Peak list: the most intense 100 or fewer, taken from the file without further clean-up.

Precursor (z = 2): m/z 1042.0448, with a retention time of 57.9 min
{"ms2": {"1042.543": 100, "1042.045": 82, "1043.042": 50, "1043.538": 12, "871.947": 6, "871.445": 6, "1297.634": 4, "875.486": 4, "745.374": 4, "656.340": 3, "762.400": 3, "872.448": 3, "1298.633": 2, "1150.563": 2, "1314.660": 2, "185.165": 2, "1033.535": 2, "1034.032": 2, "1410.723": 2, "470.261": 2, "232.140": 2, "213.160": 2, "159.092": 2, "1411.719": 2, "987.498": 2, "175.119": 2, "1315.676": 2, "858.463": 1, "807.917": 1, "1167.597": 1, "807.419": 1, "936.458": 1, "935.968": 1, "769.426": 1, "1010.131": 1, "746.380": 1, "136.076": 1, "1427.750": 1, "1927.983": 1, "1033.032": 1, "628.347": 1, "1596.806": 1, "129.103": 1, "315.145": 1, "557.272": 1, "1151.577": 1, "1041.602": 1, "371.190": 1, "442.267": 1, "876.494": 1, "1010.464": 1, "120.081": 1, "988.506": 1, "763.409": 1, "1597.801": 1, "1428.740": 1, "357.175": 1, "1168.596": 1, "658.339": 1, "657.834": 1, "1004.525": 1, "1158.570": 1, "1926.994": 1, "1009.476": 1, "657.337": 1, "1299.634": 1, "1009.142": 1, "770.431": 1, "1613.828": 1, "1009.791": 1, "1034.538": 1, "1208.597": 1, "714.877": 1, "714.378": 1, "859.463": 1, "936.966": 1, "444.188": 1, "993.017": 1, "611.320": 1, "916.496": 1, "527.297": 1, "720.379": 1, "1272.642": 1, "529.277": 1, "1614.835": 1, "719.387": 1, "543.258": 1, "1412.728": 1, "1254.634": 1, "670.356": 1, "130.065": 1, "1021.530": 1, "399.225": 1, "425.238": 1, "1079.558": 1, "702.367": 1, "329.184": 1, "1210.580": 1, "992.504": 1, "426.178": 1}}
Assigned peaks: y1 = 175.119, y2 = 232.140, y6 = 762.400, y7 = 875.486, y8 = 1004.525, y9 = 1167.597, y10 = 1314.660, y10²⁺ = 657.834, y11 = 1427.750, y11²⁺ = 714.378, y12 = 1613.828, y12²⁺ = 807.419, y14²⁺ = 871.445, y15²⁺ = 935.968, y16²⁺ = 992.504, b2 = 213.160, b4 = 399.225, b5 = 470.261, b6 = 656.340, b7 = 769.426, b8 = 916.496, b9 = 1079.558, b10 = 1208.597, y6-NH3 = 745.374, y7-NH3 = 858.463, y8-NH3 = 987.498, y9-NH3 = 1150.563, y10-NH3 = 1297.634, y11-NH3 = 1410.723, y12-NH3 = 1596.806, a2 = 185.165, a5 = 442.267, a6 = 628.347, parent-H2O²⁺ = 1033.032, parent-NH3²⁺ = 1033.535, parent²⁺ = 1042.045, int. GAW = 315.145, int. LEGA = 371.190, int. EGAW = 444.188, imm(F) = 120.081, imm(Y) = 136.076, imm(W) = 159.092, y10²⁺ M+1 = 658.339, y11²⁺ M+1 = 714.877, y6-NH3 M+1 = 746.380, y6 M+1 = 763.409, b7 M+1 = 770.431, y12²⁺ M+1 = 807.917, y7-NH3 M+1 = 859.463, y14²⁺ M+1 = 871.947, y14²⁺ M+2 = 872.448, y7 M+1 = 876.494, y8-NH3 M+1 = 988.506, parent-NH3²⁺ M+1 = 1034.032, parent-NH3²⁺ M+2 = 1034.538, parent²⁺ M+1 = 1042.543, parent²⁺ M+2 = 1043.042, parent²⁺ M+3 = 1043.538, y9-NH3 M+1 = 1151.577, y9 M+1 = 1168.596, y10-NH3 M+1 = 1298.633, y10-NH3 M+2 = 1299.634, y11-NH3 M+1 = 1411.719, y11-NH3 M+2 = 1412.728, y12-NH3 M+1 = 1597.801, y12 M+1 = 1614.835
Best match: VLEGAWIFYELPNYRGR [99%]
Calculated monoisotopic mass: 2082.0687 Da
Error: +3.0 ppm
Share of listed intensity explained: 93%
Bond coverage: 13 of 16
Protein: Gamma-crystallin S (CRYGS, P06504)
Residues: 132-148
Species: Bos taurus
Observed mass: 2082.075 Da
Stretches of unproven order: P12-R15

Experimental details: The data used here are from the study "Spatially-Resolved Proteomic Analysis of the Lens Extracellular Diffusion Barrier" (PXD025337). Taxon: Bos taurus. Sample conditions: material: lens cortex (laser capture microdissected). Proteins were proteolysed with trypsin. Spectra were recorded on Q Exactive Plus using HCD fragmentation.